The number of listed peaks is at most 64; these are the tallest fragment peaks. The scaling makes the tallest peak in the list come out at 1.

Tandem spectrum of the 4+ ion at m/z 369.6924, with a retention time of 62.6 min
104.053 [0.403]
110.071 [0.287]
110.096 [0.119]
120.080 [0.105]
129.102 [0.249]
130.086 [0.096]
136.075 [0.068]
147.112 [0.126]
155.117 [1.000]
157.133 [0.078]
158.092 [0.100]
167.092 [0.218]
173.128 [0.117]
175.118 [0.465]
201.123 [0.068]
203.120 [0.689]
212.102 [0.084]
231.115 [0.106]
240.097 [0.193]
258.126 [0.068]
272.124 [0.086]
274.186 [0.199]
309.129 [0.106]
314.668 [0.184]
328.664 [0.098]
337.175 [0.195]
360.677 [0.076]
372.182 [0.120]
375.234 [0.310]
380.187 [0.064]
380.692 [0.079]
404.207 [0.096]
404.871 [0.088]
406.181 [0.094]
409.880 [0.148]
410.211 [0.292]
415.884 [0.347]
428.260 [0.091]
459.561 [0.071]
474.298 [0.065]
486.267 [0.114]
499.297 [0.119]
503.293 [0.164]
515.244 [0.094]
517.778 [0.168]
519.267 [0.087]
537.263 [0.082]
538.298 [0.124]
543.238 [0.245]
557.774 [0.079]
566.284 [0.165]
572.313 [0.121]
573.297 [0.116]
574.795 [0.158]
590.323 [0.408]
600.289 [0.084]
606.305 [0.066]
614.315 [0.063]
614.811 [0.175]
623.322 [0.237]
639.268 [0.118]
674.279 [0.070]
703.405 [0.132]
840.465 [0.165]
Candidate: VMPNH(cam)HLSQTVR
Assignment confidence: more likely than not, 80%
Next best: VMPNHH(cam)LSQTVR, less likely, 10%
Same sequence; the site is what is uncertain.
Explained peaks, taking the likeliest candidate:
M immonium 104.053
H immonium 110.071
y1-NH3 158.092
internal-LS-CO 173.128
y1 175.118
internal-LS 201.123
a2 203.120
internal-PN 212.102
b2 231.115
y2 274.186
internal-NH(cam) 309.129
y3 375.234
internal-PNH(cam) 406.181
y10 3+ 415.884
y11 3+ 459.561
y4-NH3 486.267
y4 503.293
y8 2+ 517.778
internal-PNH(cam)H 543.238
y9-NH3 2+ 566.284
y5-H2O 572.313
y5-NH3 573.297
y9 2+ 574.795
y5 590.323
y10-H2O 2+ 614.315
y10-NH3 2+ 614.811
y10 2+ 623.322
y6 703.405
y7 840.465

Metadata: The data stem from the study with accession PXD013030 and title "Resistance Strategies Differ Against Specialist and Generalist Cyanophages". Conditions of this sample: organism: Synechococcus; treatment: cyanophage infection. Protein digestion was performed with trypsin. For these measurements the instrument was Q Exactive and fragmentation was done by HCD.